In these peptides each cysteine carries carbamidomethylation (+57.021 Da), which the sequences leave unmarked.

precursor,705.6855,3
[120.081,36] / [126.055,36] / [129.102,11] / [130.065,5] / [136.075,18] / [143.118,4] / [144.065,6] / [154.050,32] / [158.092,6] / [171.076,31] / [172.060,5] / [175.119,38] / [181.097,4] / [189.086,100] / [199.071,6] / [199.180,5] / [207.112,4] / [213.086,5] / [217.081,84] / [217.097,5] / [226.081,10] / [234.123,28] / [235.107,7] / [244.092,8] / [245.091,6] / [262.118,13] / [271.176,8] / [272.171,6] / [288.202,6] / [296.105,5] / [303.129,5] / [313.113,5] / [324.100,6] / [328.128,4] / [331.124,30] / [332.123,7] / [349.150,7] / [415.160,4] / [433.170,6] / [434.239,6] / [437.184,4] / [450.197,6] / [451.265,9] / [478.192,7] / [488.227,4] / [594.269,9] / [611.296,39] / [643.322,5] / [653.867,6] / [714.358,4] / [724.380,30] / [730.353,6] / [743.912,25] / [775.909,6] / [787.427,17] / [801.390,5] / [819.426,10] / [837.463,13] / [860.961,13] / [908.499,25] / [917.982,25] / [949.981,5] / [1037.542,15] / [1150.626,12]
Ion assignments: y(1) +R (175.119); y(2) +I (288.202); y(3) +Y (451.265); y(4) +C (611.296); y(5) +I (724.380); y(6) +L (837.463); y(7) +A (908.499); y(8) +E (1037.542); y(9) +L (1150.626); y(10)^2+ +R (653.867); y(12)^2+ +PM(+15.99) (775.909); y(13)^2+ +S (819.426); y(15)^2+ +NF (949.981); b(2) +SE (217.081); b(3) +N (331.124); b(4) +F (478.192); y(1)-17 (158.092); y(2)-17 (271.176); y(3)-17 (434.239); y(4)-17 (594.269); y(12)-64^2+ (743.912); y(13)-64^2+ (787.427); y(15)-64^2+ (917.982); b(2)-18 (199.071); b(3)-18 (313.113); a(2) (189.086); a(3) (303.129); a(4) (450.197); int FS-28 (207.112); int FS-18 (217.097); int EN-18 (226.081); int NF-28 (234.123); int FS (235.107); int EN (244.092); int NF (262.118); int CY-28 (296.105); int CY (324.100); int NFS (349.150); int ICY (437.184); int SPM(+15.99)R (488.227); int PM(+15.99)RLE (643.322); int PM(+15.99)RLEA (714.358); imm. F (120.081); imm. Y (136.075)
Best match: SENFSPM(+15.99)RLEALICYIR
Probability correct: 0.99
Not ruled out: none close
Modified residues: oxidation on M7
Monoisotopic mass: 2114.0289 Da
Precursor mass error: +2.7 ppm
Bond coverage: 14 of 16
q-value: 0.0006
Observed mass: 2114.035 Da

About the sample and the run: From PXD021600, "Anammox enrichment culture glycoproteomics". Species listed for the study: Candidatus Kuenenia stuttgartensis and Candidatus Brocadia sapporoensis. Sample conditions: material: enrichment culture biomass. The digesting enzyme was trypsin. Acquired on Q Exactive with HCD.